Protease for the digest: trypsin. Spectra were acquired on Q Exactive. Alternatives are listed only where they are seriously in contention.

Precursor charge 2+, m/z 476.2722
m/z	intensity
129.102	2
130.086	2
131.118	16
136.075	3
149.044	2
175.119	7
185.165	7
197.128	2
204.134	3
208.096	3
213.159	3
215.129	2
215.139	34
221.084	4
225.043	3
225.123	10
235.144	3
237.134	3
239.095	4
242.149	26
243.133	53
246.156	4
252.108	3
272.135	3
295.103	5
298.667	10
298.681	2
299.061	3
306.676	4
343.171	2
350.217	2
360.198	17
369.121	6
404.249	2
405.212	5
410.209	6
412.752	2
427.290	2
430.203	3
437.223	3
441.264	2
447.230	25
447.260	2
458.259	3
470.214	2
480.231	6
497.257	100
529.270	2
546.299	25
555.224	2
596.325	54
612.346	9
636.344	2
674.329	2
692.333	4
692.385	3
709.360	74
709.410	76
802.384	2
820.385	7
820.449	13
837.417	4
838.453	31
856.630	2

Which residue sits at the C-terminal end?
Arginine, i.e. R.

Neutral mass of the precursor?
From (m/z − 1.00728) × 2 we get 950.530 Da.

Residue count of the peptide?
The peptide has 8 residues.

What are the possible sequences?
LELVHNAR - almost certain

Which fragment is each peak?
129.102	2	none
130.086	2	none
131.118	16	none
136.075	3	none
149.044	2	none
175.119	7	y1
185.165	7	internal-LV-28
197.128	2	none
204.134	3	none
208.096	3	none
213.159	3	internal-LV
215.129	2	none
215.139	34	a2
221.084	4	none
225.043	3	none
225.123	10	b2-18
235.144	3	none
237.134	3	internal-VH
239.095	4	none
242.149	26	none
243.133	53	b2
246.156	4	y2
252.108	3	internal-HN
272.135	3	none
295.103	5	none
298.667	10	y5(2+)
298.681	2	none
299.061	3	none
306.676	4	none
343.171	2	y3-17
350.217	2	internal-LVH
360.198	17	y3
369.121	6	none
404.249	2	none
405.212	5	none
410.209	6	none
412.752	2	none
427.290	2	none
430.203	3	none
437.223	3	none
441.264	2	none
447.230	25	none
447.260	2	none
458.259	3	none
470.214	2	none
480.231	6	y4-17
497.257	100	y4
529.270	2	none
546.299	25	none
555.224	2	none
596.325	54	y5
612.346	9	none
636.344	2	none
674.329	2	none
692.333	4	none
692.385	3	y6-17
709.360	74	none
709.410	76	y6
802.384	2	none
820.385	7	none
820.449	13	y7-18
837.417	4	none
838.453	31	y7
856.630	2	none
Probably co-isolated: LQYVGTNR, 2+, precursor 475.76. Ions: b2 (242.15), b3 (405.21), y4 (447.23), y5 (546.30), y6 (709.36), y7 (837.42)